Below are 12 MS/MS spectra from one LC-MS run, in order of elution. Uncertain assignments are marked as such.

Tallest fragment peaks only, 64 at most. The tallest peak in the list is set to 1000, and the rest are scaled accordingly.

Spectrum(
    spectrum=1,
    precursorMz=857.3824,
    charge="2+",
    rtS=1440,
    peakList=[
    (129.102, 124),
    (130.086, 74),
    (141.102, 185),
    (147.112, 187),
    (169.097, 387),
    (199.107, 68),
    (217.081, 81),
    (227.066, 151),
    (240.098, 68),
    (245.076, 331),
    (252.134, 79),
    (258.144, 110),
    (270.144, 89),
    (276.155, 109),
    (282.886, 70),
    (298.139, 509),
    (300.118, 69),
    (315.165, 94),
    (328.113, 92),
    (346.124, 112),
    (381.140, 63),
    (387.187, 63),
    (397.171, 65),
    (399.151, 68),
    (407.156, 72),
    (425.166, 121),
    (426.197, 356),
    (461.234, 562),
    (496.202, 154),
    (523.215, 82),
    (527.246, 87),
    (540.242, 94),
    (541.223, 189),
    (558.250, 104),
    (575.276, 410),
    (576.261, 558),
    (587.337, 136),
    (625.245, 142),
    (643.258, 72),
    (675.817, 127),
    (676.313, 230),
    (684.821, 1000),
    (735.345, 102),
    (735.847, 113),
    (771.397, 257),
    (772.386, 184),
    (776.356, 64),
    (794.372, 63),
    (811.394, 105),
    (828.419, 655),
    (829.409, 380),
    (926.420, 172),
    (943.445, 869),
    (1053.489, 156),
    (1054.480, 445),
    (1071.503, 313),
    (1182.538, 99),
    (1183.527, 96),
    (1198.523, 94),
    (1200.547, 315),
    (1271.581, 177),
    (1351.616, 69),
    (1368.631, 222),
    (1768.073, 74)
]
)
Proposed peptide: EDTPAEQN(deam)GPVNGQEK
Probability: 65%
Competing matches: EDTPAEQNGPVN(deam)GQEK, probability 30%
Positional isomers that this scan does not fully resolve.
Fragment annotation under the best match:
ion	m/z
y1	147.112
y2	276.155
y4	461.234
y5	575.276
y7	771.397
y8	828.419
y9	943.445
y10	1071.503
y11	1200.547
y12	1271.581
y13	1368.631
y13++	684.821
y14++	735.345
b2	245.076
b3	346.124
b6	643.258
y1-H2O	129.102
y1-NH3	130.086
y2-H2O	258.144
y3-NH3	387.187
y5-NH3	558.250
y8-NH3	811.394
y9-NH3	926.420
y10-H2O	1053.489
y10-NH3	1054.480
y10-H2O++	527.246
y11-H2O	1182.538
y11-NH3	1183.527
y13-NH3	1351.616
y13-H2O++	675.817
y13-NH3++	676.313
b2-H2O	227.066
b3-H2O	328.113
b4-H2O	425.166
b5-H2O	496.202
b6-H2O	625.245
a2	217.081
internal PA-CO	141.102
internal PA	169.097
internal TP	199.107
internal TPA-H2O	252.134
internal TPA	270.144
internal PAE	298.139
internal PAEQ	426.197
internal PAEQN(deam)	541.223
y14++ 13C	735.847

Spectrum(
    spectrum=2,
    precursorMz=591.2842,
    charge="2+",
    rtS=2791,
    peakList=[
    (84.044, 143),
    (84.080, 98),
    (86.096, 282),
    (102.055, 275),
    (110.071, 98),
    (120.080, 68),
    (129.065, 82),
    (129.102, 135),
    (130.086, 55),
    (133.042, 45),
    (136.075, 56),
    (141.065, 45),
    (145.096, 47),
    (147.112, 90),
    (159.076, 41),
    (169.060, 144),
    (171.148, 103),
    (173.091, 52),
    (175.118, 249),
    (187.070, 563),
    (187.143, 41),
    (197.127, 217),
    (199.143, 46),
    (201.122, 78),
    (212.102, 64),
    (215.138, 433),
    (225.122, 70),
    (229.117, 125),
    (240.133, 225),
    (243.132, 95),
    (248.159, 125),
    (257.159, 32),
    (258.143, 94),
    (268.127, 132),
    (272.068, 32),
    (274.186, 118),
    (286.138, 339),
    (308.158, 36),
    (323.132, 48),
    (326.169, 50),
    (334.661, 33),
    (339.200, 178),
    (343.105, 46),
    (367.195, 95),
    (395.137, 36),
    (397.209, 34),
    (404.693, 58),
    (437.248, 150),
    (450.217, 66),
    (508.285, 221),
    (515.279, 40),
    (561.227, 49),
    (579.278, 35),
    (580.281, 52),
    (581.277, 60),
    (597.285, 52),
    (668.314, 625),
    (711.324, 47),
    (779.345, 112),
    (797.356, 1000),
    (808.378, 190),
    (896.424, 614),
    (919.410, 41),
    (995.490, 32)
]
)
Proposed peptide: EIEPNFSDTK with an M+2 precursor
Probability: 98%
Competing matches: none close
Fragment annotation:
ion	m/z
y1	147.112
y2	248.159
y4	450.217
y5	597.285
y6	711.324
y7	808.378
y7++	404.693
b2	243.132
y1-H2O	129.102
y1-NH3	130.086
y5-H2O	579.278
y8-H2O	919.410
b2-H2O	225.122
a1	102.055
a2	215.138
precursor-H2O++	581.277
internal PNFSD	561.227
imm E-H2O	84.044
imm K-NH3	84.080
imm L/I	86.096
imm F	120.080
y5-H2O 13C	580.281

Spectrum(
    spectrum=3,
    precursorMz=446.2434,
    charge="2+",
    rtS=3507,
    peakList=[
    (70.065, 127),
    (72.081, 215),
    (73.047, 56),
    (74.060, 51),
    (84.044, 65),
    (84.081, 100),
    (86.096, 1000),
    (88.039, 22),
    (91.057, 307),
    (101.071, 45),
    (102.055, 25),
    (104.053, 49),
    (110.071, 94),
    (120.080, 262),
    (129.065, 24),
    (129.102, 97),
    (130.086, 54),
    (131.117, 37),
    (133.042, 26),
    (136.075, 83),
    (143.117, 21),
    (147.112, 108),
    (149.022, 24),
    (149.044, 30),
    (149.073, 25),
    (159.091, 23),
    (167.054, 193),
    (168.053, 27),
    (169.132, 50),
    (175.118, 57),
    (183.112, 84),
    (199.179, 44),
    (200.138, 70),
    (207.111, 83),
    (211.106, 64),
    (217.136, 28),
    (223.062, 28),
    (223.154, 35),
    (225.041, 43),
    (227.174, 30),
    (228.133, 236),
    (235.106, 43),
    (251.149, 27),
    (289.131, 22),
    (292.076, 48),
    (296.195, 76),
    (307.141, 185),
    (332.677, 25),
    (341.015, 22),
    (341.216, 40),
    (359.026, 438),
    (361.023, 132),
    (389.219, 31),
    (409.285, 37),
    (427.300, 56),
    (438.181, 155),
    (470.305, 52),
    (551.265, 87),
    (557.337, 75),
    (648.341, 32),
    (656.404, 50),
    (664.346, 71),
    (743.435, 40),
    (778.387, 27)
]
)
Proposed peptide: LNIIMC(cam)K
Probability: 99%
Competing matches: none close
Fragment annotation:
ion	m/z
y1	147.112
y2	307.141
y3	438.181
y4	551.265
y5	664.346
y5++	332.677
y6	778.387
b2	228.133
b3	341.216
y1-H2O	129.102
y1-NH3	130.086
y2-H2O	289.131
b2-NH3	211.106
a2	200.138
imm K-NH3	84.081
imm L/I	86.096
imm M	104.053
imm C(cam)	133.042

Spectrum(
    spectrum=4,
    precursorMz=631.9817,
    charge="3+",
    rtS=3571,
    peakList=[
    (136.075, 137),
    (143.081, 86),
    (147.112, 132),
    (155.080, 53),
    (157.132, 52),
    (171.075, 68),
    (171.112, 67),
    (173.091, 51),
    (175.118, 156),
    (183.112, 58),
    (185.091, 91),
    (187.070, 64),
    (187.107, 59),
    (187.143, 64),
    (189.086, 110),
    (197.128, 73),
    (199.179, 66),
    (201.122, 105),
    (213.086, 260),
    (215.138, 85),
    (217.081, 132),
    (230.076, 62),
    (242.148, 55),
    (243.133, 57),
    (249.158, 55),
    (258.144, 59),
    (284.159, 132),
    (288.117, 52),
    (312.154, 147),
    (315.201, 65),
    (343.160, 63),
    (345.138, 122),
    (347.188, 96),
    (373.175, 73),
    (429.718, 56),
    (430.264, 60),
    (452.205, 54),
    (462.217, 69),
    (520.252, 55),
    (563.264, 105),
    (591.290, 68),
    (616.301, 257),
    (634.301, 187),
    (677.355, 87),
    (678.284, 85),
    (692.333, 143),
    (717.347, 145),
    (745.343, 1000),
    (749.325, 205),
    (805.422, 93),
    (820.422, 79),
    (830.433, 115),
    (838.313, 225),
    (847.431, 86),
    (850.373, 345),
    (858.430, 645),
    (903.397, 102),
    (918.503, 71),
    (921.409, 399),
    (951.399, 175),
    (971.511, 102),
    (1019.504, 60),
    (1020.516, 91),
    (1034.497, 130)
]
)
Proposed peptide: RVSSGEEILATDATDAEK with an M+2 precursor
Probability: 99%
Competing matches: none close
Fragment annotation:
ion	m/z
y1	147.112
y3	347.188
y4	462.217
y5	563.264
y6	634.301
y7	749.325
y8	850.373
y9	921.409
y10	1034.497
b6	616.301
b7	745.343
b7++	373.175
b8	858.430
b8++	429.718
b9	971.511
y2-H2O	258.144
y9-H2O	903.397
y9-H2O++	452.205
a7	717.347
a8	830.433
internal AT-H2O	155.080
internal AT	173.091
internal GE	187.070
internal VS	187.107
internal TD-CO	189.086
internal EI-CO	215.138
internal TD	217.081
internal EI	243.133
internal ATD	288.117

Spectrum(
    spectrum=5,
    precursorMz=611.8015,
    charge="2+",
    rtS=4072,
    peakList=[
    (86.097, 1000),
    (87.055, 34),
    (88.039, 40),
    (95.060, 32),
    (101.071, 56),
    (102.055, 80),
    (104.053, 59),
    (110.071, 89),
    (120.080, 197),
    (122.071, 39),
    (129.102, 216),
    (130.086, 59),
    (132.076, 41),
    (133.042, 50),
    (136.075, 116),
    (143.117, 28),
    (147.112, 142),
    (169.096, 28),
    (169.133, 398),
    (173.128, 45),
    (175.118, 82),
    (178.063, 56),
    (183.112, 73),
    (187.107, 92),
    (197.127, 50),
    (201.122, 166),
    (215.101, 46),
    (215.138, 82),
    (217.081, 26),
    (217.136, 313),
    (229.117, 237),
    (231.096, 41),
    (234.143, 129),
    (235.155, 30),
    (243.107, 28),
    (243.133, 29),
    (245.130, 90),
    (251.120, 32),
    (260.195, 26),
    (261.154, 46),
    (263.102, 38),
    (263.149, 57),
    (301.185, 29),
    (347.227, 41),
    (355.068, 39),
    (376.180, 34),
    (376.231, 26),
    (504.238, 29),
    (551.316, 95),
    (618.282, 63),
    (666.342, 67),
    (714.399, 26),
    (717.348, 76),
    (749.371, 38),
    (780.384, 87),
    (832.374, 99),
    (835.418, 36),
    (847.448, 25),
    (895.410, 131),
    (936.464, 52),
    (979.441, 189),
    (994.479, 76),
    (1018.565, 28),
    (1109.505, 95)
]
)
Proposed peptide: IDVDNN(deam)GFISK
Probability: 98%
Competing matches: none close
Fragment annotation:
ion	m/z
y1	147.112
y2	234.143
y3	347.227
y5	551.316
y6	666.342
y7	780.384
y8	895.410
y9	994.479
y10	1109.505
b2	229.117
y1-H2O	129.102
y1-NH3	130.086
a2	201.122
internal DV-CO	187.107
internal DV	215.101
imm L/I	86.097
imm N	87.055
imm D	88.039
imm F	120.080

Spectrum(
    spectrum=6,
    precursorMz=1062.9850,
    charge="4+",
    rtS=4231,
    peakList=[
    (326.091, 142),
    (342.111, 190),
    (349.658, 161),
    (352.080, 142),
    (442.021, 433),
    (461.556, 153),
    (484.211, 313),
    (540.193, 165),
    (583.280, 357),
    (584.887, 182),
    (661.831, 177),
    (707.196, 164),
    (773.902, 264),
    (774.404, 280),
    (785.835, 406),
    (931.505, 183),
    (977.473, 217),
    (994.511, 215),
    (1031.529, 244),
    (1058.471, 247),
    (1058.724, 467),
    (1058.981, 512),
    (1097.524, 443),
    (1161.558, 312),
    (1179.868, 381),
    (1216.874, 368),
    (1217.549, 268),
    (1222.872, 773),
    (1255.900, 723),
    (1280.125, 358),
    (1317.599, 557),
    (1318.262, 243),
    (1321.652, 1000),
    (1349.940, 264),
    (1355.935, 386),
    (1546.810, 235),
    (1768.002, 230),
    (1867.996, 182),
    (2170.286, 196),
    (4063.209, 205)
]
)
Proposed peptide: SPNGQVESC(cam)SDSAGQWHVQGETC(cam)VTPKPTETTTAATATTR with an M+1 precursor
Probability: 55%
Competing matches: none close
Fragment annotation:
ion	m/z
y10	994.511
y13	1321.652
y15	1546.810
y15++	773.902
y21++	1097.524
y22++	1161.558
b5	484.211
b6	583.280
y8-H2O	774.404
precursor-NH3++++	1058.471
precursor-NH3++++ 13C	1058.724
precursor-NH3++++ 13C2	1058.981

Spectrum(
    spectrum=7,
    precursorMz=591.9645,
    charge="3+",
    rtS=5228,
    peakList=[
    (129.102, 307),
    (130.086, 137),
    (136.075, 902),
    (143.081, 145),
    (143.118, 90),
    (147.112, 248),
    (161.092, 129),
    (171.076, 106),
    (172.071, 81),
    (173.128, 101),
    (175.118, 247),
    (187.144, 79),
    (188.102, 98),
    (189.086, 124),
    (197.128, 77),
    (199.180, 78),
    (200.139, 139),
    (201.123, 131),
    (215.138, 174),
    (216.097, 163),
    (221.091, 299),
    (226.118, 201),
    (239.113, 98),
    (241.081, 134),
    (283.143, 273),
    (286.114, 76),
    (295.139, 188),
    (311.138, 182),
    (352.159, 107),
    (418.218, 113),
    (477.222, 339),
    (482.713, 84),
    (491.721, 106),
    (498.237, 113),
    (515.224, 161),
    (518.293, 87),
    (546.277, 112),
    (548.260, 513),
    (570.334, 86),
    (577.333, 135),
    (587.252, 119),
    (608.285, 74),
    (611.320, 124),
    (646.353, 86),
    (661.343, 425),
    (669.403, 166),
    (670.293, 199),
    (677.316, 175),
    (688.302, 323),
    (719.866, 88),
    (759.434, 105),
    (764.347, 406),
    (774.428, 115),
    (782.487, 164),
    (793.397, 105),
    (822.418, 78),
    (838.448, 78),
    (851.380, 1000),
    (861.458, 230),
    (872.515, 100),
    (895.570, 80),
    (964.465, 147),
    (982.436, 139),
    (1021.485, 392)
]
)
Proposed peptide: HTYANTPQSLLAGMNR
Probability: 90%
Competing matches: none close
Fragment annotation:
ion	m/z
y1	175.118
y4	477.222
y5	548.260
y6	661.343
y7	774.428
y8	861.458
y15+++	546.277
b2	239.113
b5	587.252
b6	688.302
b6-H2O	670.293
b9-H2O	982.436
b9-H2O++	491.721
imm Y	136.075

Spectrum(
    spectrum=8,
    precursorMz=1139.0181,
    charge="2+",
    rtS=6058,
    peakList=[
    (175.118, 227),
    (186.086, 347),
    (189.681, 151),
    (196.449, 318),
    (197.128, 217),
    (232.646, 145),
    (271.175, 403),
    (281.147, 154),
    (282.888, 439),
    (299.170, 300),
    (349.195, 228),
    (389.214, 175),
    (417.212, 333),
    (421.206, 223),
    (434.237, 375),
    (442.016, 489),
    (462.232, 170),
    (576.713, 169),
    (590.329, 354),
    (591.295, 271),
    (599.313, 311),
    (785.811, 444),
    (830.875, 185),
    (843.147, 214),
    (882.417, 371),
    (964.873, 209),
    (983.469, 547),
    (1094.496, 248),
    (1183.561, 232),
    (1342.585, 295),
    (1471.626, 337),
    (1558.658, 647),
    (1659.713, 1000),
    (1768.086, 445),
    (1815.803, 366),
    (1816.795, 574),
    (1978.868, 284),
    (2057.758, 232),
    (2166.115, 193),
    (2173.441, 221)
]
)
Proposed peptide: GAGLYGVTSEC(cam)AQTYQDDLTK
Probability: 99%
Competing matches: none close
Fragment annotation:
ion	m/z
y5	591.295
y7	882.417
y8	983.469
y11	1342.585
y12	1471.626
y14	1659.713
y16	1815.803
y17	1978.868
b3	186.086
b4	299.170
b5	462.232
b15	1558.658
y9-NH3	1094.496
a4	271.175
a5	434.237
internal YGVT	421.206
y16 13C	1816.795

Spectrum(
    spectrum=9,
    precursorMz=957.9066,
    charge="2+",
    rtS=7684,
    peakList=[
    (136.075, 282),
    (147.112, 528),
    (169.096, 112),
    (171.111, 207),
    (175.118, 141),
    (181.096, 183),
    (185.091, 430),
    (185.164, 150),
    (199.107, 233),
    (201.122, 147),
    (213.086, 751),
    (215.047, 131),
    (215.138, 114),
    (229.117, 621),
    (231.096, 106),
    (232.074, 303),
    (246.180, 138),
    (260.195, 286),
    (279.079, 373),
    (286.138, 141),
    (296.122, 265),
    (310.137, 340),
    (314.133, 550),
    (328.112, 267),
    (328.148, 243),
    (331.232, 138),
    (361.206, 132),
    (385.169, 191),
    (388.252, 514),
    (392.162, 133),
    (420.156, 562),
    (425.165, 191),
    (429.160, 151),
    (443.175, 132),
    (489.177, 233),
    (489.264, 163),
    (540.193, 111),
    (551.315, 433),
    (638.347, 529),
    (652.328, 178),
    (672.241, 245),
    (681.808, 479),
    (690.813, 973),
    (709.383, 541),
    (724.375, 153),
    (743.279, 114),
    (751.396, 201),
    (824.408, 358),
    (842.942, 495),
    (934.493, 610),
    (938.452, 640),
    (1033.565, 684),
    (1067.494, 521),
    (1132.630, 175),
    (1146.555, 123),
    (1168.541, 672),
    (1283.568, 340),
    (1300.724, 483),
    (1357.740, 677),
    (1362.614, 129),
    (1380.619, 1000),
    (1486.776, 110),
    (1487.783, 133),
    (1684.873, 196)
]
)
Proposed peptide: C(pyrocam)YLDPDTENDASYGALK
Probability: 70%
Competing matches: none close
Fragment annotation:
ion	m/z
y1	147.112
y2	260.195
y3	331.232
y4	388.252
y5	551.315
y6	638.347
y7	709.383
y8	824.408
y9	938.452
y10	1067.494
y11	1168.541
y12	1283.568
y13	1380.619
y13++	690.813
b3	420.156
y13-H2O	1362.614
y13-H2O++	681.808
a2	279.079
a3	392.162
internal DP-CO	185.091
internal LD-CO	201.122
internal DP	213.086
internal LD	229.117
internal TE	231.096
internal PDT-H2O	296.122
internal PDT	314.133
internal DPD	328.112
internal DPDT	429.160
internal PDTE	443.175
internal PDTEND	672.241
imm Y	136.075

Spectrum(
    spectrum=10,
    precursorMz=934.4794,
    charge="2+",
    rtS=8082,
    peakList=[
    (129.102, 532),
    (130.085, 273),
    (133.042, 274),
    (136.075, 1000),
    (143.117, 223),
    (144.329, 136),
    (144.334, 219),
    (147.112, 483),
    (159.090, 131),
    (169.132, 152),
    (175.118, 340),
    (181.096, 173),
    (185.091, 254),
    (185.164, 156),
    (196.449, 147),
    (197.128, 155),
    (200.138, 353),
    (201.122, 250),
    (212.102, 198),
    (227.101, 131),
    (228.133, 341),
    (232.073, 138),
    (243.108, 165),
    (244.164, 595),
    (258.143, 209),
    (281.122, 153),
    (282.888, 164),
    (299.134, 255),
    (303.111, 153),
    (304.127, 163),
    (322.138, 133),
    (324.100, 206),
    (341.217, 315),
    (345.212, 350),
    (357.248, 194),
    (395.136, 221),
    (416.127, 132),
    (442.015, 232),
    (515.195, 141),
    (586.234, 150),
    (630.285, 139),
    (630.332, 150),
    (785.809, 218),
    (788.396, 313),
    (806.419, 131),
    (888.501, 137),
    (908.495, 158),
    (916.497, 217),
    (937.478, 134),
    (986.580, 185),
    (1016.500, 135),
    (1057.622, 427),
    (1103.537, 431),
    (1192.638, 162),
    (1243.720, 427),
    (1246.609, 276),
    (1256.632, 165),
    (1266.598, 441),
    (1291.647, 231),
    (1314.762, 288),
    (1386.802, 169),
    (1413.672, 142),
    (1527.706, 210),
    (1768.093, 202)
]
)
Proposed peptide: SAYC(cam)AASVASLTNILTPK with an M+1 precursor
Probability: 90%
Competing matches: none close
Fragment annotation:
ion	m/z
y1	147.112
y2	244.164
y3	345.212
y9	986.580
y10	1057.622
y12	1243.720
y13	1314.762
b3	322.138
y1-H2O	129.102
y1-NH3	130.085
b3-H2O	304.127
internal ASV	258.143
internal C(cam)AA	303.111
internal NIL	341.217
internal AYC(cam)	395.136
imm C(cam)	133.042
imm Y	136.075

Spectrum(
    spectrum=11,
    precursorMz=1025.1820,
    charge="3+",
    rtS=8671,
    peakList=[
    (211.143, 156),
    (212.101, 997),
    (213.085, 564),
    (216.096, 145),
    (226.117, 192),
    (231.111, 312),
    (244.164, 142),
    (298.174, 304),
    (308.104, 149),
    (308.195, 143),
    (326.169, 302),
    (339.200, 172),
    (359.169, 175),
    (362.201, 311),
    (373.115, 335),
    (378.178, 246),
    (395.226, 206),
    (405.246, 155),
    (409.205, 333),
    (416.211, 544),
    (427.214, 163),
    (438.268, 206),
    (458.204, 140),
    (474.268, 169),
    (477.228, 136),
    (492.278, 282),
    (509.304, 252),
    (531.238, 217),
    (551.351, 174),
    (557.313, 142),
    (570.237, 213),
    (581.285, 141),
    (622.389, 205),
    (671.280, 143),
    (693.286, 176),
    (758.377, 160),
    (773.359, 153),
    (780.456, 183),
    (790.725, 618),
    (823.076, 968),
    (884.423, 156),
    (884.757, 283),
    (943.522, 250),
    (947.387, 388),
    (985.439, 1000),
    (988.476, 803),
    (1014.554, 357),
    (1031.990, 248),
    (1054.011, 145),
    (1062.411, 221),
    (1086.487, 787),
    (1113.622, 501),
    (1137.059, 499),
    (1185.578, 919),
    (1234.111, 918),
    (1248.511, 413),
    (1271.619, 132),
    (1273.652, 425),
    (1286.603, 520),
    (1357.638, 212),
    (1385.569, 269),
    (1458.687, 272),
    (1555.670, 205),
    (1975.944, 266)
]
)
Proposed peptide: FTFPNPPPLSPPILGLHSVDFC(cam)YDSQK
Probability: 90%
Competing matches: none close
Fragment annotation:
ion	m/z
y3	362.201
y4	477.228
y7	947.387
y8	1062.411
y10	1248.511
y11	1385.569
y11++	693.286
y13	1555.670
y17	1975.944
y17++	988.476
y18++	1031.990
y20++	1137.059
y21++	1185.578
y22++	1234.111
b2-H2O	231.111
b3-H2O	378.178
internal PLS	298.174
internal PPL	308.195
internal FPN	359.169
internal PPLS	395.226
internal PPPL	405.246
internal PPPLS	492.278

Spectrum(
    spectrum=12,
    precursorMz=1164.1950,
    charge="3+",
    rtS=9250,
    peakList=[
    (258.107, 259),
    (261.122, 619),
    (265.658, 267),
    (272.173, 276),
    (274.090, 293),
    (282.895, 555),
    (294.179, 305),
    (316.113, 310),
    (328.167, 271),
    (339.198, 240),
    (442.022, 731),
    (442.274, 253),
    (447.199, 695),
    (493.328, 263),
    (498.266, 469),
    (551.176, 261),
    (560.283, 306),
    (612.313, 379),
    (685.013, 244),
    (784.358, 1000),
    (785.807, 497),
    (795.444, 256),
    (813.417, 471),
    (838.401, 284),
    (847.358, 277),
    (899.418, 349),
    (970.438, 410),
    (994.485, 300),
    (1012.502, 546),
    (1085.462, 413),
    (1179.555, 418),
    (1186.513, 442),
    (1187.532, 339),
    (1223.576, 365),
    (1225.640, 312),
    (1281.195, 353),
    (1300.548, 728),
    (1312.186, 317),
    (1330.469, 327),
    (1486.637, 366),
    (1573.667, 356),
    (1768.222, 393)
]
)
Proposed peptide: ILGWGEEAGVPYWLC(cam)ANSWNTDWGDNGFFK with an M+1 precursor
Probability: 90%
Competing matches: none close
Fragment annotation:
ion	m/z
y2	294.179
y4	498.266
y5	612.313
y7	784.358
y8	970.438
y9	1085.462
y10	1186.513
y11	1300.548
y12	1486.637
y13	1573.667
b10	1012.502
b8-H2O	838.401
b10-H2O	994.485
internal EAG	258.107
internal GEE	316.113
internal PYW	447.199
internal PYWL	560.283

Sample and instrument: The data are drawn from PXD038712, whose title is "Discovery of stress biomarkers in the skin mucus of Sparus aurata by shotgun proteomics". Species: Sparus aurata. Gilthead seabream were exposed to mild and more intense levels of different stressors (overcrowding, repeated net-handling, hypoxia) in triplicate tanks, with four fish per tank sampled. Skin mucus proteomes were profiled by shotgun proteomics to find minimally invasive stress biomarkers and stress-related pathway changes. Conditions of this sample: material: skin mucus; treatment: hypoxia. Digested with trypsin. The experiment used Q Exactive as its mass spectrometer.